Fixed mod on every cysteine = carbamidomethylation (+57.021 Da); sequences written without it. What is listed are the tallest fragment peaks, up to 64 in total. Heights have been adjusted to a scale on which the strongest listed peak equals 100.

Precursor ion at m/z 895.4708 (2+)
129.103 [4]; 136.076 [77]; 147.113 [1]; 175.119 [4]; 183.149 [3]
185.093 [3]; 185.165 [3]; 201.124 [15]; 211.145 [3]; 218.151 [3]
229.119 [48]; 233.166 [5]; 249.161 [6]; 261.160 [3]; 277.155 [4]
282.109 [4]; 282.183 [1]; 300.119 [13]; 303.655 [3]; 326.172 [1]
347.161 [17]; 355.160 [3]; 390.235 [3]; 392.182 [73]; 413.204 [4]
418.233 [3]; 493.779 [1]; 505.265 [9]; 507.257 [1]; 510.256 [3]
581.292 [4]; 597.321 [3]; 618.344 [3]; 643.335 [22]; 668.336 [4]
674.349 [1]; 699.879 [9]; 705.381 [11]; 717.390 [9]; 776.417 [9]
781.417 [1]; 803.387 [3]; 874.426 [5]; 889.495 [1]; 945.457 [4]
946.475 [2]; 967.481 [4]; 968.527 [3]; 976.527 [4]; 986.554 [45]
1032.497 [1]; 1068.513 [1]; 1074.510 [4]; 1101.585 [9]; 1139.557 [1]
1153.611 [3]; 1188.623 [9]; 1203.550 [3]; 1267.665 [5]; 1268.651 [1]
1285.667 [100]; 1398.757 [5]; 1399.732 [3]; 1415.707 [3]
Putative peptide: DLYLPSDPLASLDATAK
Estimated confidence: confident
Modified residues: none
Elemental formula: C80H128N18O28
Calculated monoisotopic mass: 1788.9145 Da
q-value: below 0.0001
Measured neutral mass: 1788.927 Da
Order taken from the database: D1-L2, A14-T15
Ion assignments:
129.103 [4] y1-H2O+; 136.076 [77] immonium Y; 147.113 [1] y1+; 175.119 [4] unassigned; 183.149 [3] internal-LP-CO
185.093 [3] internal-PS; 185.165 [3] unassigned; 201.124 [15] a2+; 211.145 [3] internal-LP; 218.151 [3] y2+
229.119 [48] b2+; 233.166 [5] unassigned; 249.161 [6] internal-LY-CO; 261.160 [3] unassigned; 277.155 [4] internal-LY
282.109 [4] internal-PSD-H2O; 282.183 [1] internal-PLA; 300.119 [13] internal-PSD; 303.655 [3] unassigned; 326.172 [1] internal-DPL
347.161 [17] unassigned; 355.160 [3] unassigned; 390.235 [3] y4+; 392.182 [73] b3+; 413.204 [4] internal-LPSD
418.233 [3] unassigned; 493.779 [1] y10++; 505.265 [9] b4+; 507.257 [1] unassigned; 510.256 [3] internal-PSDPL
581.292 [4] internal-PSDPLA; 597.321 [3] unassigned; 618.344 [3] y6+; 643.335 [22] y13++; 668.336 [4] unassigned
674.349 [1] unassigned; 699.879 [9] y14++; 705.381 [11] y7+; 717.390 [9] unassigned; 776.417 [9] y8+
781.417 [1] y15++; 803.387 [3] unassigned; 874.426 [5] unassigned; 889.495 [1] y9+; 945.457 [4] unassigned
946.475 [2] unassigned; 967.481 [4] unassigned; 968.527 [3] unassigned; 976.527 [4] unassigned; 986.554 [45] y10+
1032.497 [1] unassigned; 1068.513 [1] unassigned; 1074.510 [4] unassigned; 1101.585 [9] y11+; 1139.557 [1] unassigned
1153.611 [3] unassigned; 1188.623 [9] y12+; 1203.550 [3] unassigned; 1267.665 [5] b12-H2O+; 1268.651 [1] y13-NH3+
1285.667 [100] b12+; 1398.757 [5] y14+; 1399.732 [3] unassigned; 1415.707 [3] unassigned
Probable second peptide in the scan: IVMNVQIQSPEQLEEAAEQIEER, 3+, precursor 895.11. Ions: 175.119 is y1+, 674.349 is y5+, 803.387 is y6+, 874.426 is y7+, 1074.510 is y9+, 1203.550 is y10+

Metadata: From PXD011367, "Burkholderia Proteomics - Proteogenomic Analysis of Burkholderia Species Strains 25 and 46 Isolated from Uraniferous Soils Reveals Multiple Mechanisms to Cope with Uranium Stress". Species of origin: Burkholderia sp. H5.7(2011). The peptides result from digestion with trypsin. The instrument used was Q Exactive.